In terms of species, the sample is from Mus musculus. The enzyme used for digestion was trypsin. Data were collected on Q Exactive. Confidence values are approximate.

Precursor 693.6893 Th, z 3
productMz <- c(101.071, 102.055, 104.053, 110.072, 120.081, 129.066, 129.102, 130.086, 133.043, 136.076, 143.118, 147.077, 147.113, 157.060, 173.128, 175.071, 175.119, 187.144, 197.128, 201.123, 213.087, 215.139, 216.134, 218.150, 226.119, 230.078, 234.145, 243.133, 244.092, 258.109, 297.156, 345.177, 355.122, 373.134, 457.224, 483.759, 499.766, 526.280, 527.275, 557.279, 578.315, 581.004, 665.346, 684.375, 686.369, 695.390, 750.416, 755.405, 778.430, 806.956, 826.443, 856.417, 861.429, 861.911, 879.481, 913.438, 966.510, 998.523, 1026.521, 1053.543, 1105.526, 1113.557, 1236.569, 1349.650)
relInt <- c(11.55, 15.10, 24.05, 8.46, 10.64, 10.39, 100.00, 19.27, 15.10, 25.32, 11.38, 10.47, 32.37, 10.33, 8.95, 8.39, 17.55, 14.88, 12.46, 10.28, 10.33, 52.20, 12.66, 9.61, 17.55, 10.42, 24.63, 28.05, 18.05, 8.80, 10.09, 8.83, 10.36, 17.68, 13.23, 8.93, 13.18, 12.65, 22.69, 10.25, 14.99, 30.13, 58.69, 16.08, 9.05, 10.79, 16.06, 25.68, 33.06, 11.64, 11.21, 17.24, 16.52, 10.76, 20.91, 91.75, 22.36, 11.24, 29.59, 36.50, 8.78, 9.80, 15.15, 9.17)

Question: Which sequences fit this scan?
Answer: NDLRIEDGISSTLSSKESK (0.99)

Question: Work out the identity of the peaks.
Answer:
147.113 → y1
234.145 → y2
578.315 → y5
665.346 → y6
778.430 → y7
879.481 → y8
966.510 → y9
483.759 → y9 2+
1053.543 → y10
527.275 → y10 2+
230.078 → b2
856.417 → b7
913.438 → b8
457.224 → b8 2+
1026.521 → b9
1113.557 → b10
557.279 → b10 2+
129.102 → y1-H2O
130.086 → y1-NH3
216.134 → y2-H2O
345.177 → y3-H2O
998.523 → a9
147.077 → SS-CO internal
157.060 → SS-H2O internal
173.128 → IS-CO internal
175.071 → SS internal
187.144 → TL-CO internal
197.128 → TL-H2O internal
201.123 → IS internal
215.139 → TL internal
243.133 → IE internal
102.055 → imm E